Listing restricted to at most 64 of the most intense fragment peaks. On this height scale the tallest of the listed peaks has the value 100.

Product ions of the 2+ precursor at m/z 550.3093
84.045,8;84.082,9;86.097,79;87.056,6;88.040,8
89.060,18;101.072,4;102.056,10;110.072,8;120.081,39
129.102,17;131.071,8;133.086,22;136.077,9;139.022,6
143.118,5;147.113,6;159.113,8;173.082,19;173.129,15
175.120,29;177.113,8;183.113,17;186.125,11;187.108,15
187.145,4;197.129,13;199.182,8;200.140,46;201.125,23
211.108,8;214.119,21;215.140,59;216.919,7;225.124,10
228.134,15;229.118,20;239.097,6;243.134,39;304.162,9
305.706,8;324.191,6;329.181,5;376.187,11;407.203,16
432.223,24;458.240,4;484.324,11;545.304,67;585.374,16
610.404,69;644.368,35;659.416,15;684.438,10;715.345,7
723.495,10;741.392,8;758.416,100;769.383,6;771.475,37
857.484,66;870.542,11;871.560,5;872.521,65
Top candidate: ELVNVLQER
How sure: 0.99
Lower-ranked matches: none close
Chemical formula: C47H82N14O16
Theoretical neutral mass: 1098.6033 Da
Precursor mass error: +0.7 ppm
Matched intensity: 46%
Bond coverage: 7 of 8
Source protein: General transcription factor IIH subunit 5 (GTF2H5, Q6ZYL4)
Protein positions: 48-56
Observed mass: 1098.604 Da
Stretches of unproven order: E1-L2
Peak identities: y1 = 175.120, y2 = 304.162, y3 = 432.223, y4 = 545.304, y5 = 644.368, y6 = 758.416, y7 = 857.484, b2 = 243.134, y6-17 = 741.392, b2-18 = 225.124, b3-18 = 324.191, a1 = 102.056, a2 = 215.140, int VN-28 = 186.125, int VN = 214.119, imm. E-18 = 84.045, imm. L/I = 86.097, imm. N = 87.056, imm. Q = 101.072

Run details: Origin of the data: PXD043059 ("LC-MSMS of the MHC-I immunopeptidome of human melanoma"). The sample originates from Homo sapiens. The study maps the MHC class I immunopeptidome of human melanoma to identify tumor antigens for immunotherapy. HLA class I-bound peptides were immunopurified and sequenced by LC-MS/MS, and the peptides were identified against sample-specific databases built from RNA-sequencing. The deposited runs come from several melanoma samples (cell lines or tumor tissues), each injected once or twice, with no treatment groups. The sample: extract: MHC class I immunoprecipitated peptides. There was no protease digestion in this experiment. The peptides were measured on orbitrap.